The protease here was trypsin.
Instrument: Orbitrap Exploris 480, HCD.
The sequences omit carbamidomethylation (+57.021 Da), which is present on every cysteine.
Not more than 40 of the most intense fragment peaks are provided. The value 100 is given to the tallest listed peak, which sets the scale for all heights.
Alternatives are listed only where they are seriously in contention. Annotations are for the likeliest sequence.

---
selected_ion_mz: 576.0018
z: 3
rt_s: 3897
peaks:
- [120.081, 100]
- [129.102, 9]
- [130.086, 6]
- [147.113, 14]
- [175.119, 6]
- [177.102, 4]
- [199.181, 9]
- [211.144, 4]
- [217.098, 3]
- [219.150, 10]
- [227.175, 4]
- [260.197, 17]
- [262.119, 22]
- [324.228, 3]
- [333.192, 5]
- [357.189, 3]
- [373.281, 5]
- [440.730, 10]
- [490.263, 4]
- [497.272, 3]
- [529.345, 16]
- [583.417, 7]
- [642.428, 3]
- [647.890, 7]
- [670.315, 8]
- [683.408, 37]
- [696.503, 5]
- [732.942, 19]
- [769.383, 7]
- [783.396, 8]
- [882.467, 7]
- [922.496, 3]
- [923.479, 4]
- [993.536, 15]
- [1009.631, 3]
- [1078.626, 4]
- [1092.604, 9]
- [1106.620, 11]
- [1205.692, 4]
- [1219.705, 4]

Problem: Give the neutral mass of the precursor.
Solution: 1724.984 Da, i.e. (m/z − 1.00728) × 3.

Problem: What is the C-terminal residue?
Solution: K = lysine.

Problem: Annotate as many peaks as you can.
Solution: 120.081 Imm-F, 129.102 y1-H2O, 130.086 y1-NH3, 147.113 y1, 199.181 int(LI-CO), 211.144 int(IP), 227.175 int(LI), 260.197 y2, 262.119 b3, 324.228 int(IPL), 357.189 int(AER), 373.281 y3, 583.417 y5, 647.890 y11^2+, 683.408 y12^2+, 696.503 y6, 732.942 y13^2+, 1009.631 y9

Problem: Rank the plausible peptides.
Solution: GGFVAERPTDIPLILK
Match confidence: 0.99
Other possibilities: -

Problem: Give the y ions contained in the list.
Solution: y1, y2, y3, y5, y6, y9, y11, y12 and y13.

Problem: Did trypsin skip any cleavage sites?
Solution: Missed cleavages: none.

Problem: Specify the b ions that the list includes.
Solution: b3.